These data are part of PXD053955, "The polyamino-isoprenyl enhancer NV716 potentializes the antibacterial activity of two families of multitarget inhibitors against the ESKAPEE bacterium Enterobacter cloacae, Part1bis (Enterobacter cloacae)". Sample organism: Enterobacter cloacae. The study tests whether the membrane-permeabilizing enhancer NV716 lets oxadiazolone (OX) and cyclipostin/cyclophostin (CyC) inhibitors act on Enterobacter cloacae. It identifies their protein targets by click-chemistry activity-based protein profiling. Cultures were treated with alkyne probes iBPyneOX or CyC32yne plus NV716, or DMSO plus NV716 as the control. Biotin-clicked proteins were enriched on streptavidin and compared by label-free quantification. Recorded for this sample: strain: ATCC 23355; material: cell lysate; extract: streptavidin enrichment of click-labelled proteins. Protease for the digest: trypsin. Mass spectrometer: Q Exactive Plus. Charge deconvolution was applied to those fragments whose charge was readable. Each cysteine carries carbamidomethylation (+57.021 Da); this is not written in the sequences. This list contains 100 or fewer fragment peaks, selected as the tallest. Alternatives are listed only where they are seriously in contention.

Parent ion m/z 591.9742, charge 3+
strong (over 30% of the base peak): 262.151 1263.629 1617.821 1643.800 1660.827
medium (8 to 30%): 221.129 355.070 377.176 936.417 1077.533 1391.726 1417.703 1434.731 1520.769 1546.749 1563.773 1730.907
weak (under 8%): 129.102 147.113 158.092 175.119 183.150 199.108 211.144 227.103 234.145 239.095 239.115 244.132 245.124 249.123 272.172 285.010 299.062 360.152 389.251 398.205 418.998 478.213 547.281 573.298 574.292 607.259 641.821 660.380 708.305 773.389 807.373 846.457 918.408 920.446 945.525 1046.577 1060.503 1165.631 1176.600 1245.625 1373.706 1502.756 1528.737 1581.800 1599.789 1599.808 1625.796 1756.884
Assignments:
- 175.119: y1 +R
- 389.251: y3 +TL
- 660.380: y5 +RD
- 1077.533: y9
- 1176.600: y10 +V
- 1263.629: y11 +S
- 1434.731: y12 +K[Carbamyl]
- 1563.773: y13 +E
- 1660.827: y14 +P
- 211.144: b2 +IP
- 1599.789: b14
- 158.092: y1-NH3
- 244.132: y4-NH3++
- 1060.503: y9-NH3
- 1245.625: y11-H2O
- 1417.703: y12-NH3
- 1546.749: y13-NH3
- 773.389: y13-H2O++
- 1643.800: y14-NH3
- 1581.800: b14-H2O
- 183.150: a2
- 398.205: internal PEK[Carbamyl]
Proposed peptide: IPEK[Carbamyl]SVSQSDRDTLR (prob. 80%) / [Carbamyl]-IPEKSVSQSDRDTLR (prob. 5%)
Neutral mass: 1772.901 Da